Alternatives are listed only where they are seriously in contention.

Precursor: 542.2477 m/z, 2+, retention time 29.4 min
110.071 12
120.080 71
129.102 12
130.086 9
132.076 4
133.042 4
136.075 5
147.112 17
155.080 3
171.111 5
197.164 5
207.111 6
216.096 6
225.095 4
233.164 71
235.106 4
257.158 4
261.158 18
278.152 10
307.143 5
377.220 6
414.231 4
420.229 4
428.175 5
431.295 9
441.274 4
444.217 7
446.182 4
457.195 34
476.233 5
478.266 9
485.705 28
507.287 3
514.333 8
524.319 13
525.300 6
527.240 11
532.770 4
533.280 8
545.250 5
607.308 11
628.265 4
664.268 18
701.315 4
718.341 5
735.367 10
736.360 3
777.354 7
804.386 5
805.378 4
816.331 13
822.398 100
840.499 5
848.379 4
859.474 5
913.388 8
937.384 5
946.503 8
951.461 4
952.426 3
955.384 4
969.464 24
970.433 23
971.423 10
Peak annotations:
457.195 → y8++
485.705 → y9++
664.268 → b7+
147.112 → y1+
816.331 → y7+
129.102 → y1-H2O+
130.086 → y1-NH3+
913.388 → y8+
777.354 → b8+
307.143 → y2+
937.384 → b9+
171.111 → b2+
133.042 → imm. C(cam)
420.229 → y3+
628.265 → y5+
Top hit: LGPGMADIC[Carbamidomethyl]K + a sodium ion in place of a proton (+21.982 Da) (site open)
Assignment confidence: probable
Protein: Prosaposin (PSAP, P07602) | Protein positions: 233-242 | Species: Homo sapiens

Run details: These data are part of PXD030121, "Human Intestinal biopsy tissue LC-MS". Derived from Homo sapiens. Recorded for this sample: material: colon biopsy tissue; clinical group: severe ulcerative colitis; treatment: none (no infliximab history). The peptides come from proteins digested with trypsin. Acquisition details: instrument Orbitrap Exploris 480, fragmentation HCD.